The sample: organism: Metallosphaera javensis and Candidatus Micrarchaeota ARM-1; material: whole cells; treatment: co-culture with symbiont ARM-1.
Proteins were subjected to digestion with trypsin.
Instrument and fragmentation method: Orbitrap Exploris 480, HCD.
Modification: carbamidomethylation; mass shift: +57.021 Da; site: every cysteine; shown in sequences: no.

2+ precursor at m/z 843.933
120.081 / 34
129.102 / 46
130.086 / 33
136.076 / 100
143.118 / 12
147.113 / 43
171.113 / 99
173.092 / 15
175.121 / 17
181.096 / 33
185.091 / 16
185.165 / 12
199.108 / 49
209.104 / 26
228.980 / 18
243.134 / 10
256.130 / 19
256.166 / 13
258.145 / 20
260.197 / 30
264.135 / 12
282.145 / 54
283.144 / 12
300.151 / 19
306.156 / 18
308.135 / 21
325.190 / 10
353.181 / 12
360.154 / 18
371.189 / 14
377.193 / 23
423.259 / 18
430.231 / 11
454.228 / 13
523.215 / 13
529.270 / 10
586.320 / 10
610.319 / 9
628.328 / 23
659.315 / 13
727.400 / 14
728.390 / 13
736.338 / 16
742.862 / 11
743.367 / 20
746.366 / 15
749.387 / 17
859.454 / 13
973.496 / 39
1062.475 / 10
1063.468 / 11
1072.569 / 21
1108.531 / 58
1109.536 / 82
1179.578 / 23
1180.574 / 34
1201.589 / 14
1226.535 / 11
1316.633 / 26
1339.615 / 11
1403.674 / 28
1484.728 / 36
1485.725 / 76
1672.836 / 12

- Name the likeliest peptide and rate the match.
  {"VALSDEVNLEELAER": "99%"}

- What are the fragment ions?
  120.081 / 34 ?
129.102 / 46 ?
130.086 / 33 ?
136.076 / 100 ?
143.118 / 12 a2
147.113 / 43 ?
171.113 / 99 b2
173.092 / 15 ?
175.121 / 17 y1
181.096 / 33 ?
185.091 / 16 ?
185.165 / 12 ?
199.108 / 49 ?
209.104 / 26 ?
228.980 / 18 ?
243.134 / 10 ?
256.130 / 19 ?
256.166 / 13 ?
258.145 / 20 ?
260.197 / 30 ?
264.135 / 12 ?
282.145 / 54 ?
283.144 / 12 ?
300.151 / 19 ?
306.156 / 18 ?
308.135 / 21 ?
325.190 / 10 ?
353.181 / 12 ?
360.154 / 18 ?
371.189 / 14 ?
377.193 / 23 ?
423.259 / 18 ?
430.231 / 11 y7++
454.228 / 13 ?
523.215 / 13 ?
529.270 / 10 ?
586.320 / 10 ?
610.319 / 9 ?
628.328 / 23 ?
659.315 / 13 ?
727.400 / 14 ?
728.390 / 13 ?
736.338 / 16 ?
742.862 / 11 ?
743.367 / 20 ?
746.366 / 15 y6
749.387 / 17 ?
859.454 / 13 y7
973.496 / 39 y8
1062.475 / 10 ?
1063.468 / 11 ?
1072.569 / 21 y9
1108.531 / 58 ?
1109.536 / 82 ?
1179.578 / 23 ?
1180.574 / 34 ?
1201.589 / 14 ?
1226.535 / 11 ?
1316.633 / 26 y11
1339.615 / 11 ?
1403.674 / 28 y12
1484.728 / 36 ?
1485.725 / 76 ?
1672.836 / 12 ?

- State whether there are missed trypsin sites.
  It has none.

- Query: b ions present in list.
  b2.

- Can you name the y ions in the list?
  y1, y6, y7, y8, y9, y11 and y12.